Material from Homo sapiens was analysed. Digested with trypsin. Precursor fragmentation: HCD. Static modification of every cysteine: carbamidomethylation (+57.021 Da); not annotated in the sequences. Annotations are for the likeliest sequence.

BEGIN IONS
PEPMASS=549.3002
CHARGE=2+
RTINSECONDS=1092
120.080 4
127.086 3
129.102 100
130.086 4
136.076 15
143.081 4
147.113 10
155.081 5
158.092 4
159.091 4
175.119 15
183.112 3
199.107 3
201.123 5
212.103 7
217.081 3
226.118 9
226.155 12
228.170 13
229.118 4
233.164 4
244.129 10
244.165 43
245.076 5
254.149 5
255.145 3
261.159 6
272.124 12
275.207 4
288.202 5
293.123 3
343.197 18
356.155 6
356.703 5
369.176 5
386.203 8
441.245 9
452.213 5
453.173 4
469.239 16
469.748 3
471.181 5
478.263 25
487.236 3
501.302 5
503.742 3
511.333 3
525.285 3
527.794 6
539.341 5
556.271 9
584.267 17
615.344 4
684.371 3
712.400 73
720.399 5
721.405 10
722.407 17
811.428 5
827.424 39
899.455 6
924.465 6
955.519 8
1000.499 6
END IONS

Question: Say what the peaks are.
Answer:
147.113 → y1
244.165 → y2
501.302 → y5
615.344 → y6
712.400 → y7
356.703 → y7++
827.424 → y8
955.519 → y9
478.263 → y9++
143.081 → b1
386.203 → b3
129.102 → y1-H2O
130.086 → y1-NH3
226.155 → y2-H2O
469.748 → y9-NH3++
254.149 → b2-NH3
369.176 → b3-NH3
356.155 → internal PNSG
469.239 → internal PNSGL

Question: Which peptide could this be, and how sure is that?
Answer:
* [Carbamyl]-VKDPNSGLPK, confident, 99%

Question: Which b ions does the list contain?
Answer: b1 and b3.